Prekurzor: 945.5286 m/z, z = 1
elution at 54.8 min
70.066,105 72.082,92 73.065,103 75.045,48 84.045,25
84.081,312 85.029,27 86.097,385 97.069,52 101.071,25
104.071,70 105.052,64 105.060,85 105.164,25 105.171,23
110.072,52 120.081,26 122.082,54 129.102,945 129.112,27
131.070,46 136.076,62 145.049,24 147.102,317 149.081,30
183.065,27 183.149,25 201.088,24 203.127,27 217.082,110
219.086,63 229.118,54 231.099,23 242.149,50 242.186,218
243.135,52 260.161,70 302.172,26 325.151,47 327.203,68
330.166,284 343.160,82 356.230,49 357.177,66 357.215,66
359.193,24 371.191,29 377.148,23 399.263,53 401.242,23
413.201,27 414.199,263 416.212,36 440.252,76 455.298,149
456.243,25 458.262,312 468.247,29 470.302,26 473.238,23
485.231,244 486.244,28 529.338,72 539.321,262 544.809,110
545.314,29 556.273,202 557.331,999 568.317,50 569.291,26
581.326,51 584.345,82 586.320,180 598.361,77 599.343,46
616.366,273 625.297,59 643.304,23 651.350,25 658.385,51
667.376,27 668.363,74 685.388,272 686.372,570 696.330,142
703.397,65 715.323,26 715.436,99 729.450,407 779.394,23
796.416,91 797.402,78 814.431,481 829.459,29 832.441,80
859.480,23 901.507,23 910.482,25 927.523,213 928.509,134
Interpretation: TDIKVEQL
Confidence: confident
Calculated monoisotopic mass: 944.5179 Da
Mass error: +3.7 ppm
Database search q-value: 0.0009
Protein's organism: Homo sapiens
Observed mass: 944.521 Da
Order not fixed by the main ion series: T1-D2
Matched peaks: 72.08 -> imm. V | 84.05 -> imm. E-H2O | 84.08 -> imm. K-NH3 | 86.10 -> imm. L/I | 101.07 -> imm. Q | 217.08 -> b2 | 229.12 -> internal DI | 242.15 -> y2-H2O | 242.19 -> internal IK | 260.16 -> y2 | 302.17 -> a3 | 330.17 -> b3 | 357.18 -> internal VEQ | 357.22 -> internal DIK | 371.19 -> y3-H2O | 440.25 -> b4-H2O | 458.26 -> b4 | 529.34 -> a5 | 539.32 -> b5-H2O | 557.33 -> b5 | 598.36 -> y5-H2O | 599.34 -> y5-NH3 | 616.37 -> y5 | 668.36 -> b6-H2O | 686.37 -> b6 | 729.45 -> y6 | 796.42 -> b7-H2O | 797.40 -> b7-NH3 | 814.43 -> b7 | 927.52 -> precursor-H2O

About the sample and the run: Origin (species): Homo sapiens. Recorded for this sample: strain: HMy2.C1R transfected with HLA-B*40:02; material: B lymphoblastoid cells; extract: HLA class I-bound peptides (W6/32 immunoaffinity, acid elution). Prep note: protease digestion skipped. The instrument in this experiment was Q Exactive; ions were fragmented by HCD.